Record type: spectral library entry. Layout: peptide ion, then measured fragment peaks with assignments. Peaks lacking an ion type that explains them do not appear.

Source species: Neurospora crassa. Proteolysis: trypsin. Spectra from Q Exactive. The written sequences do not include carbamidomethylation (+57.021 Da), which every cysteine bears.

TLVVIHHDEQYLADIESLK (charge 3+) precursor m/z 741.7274
101.0710	14	imm. Q
102.0560	4	imm. E
110.0720	38	imm. H
129.1030	24	y1-H2O
130.0870	12	y1-NH3
136.0760	45	imm. Y
147.1130	18	y1
157.1340	4	int(LA-CO)
171.1490	4	int(VV-CO)
173.1290	6	int(SL-CO)
185.1280	3	int(LA)
187.1440	100	a2
197.1290	8	b2-H2O
199.1450	5	int(VV)
201.1240	9	int(SL)
215.1390	52	b2
225.1240	6	int(IE-H2O)
229.1190	6	int(DI)
243.1340	5	int(IE)
251.1500	4	int(IH)
253.0930	5	int(HD)
260.1970	7	y2
275.1250	3	int(HH)
300.1560	4	int(LAD)
314.2080	13	b3
340.1530	7	int(DIE-H2O)
347.2290	13	y3
350.2170	6	int(VIH)
358.1600	4	int(DIE)
390.1520	3	int(HHD)
449.2860	4	int(VVIH)
458.2570	3	b8++
476.2730	7	y4
510.1930	3	int(HDEQ)
586.8080	8	b10++
589.3580	10	y5
704.3820	7	y6
775.4230	15	y7
780.8810	6	y13++
849.4050	4	y14++
888.5060	7	y8
1030.5170	4	b18-NH3++
1044.5370	3	b9
Confidence: 0.99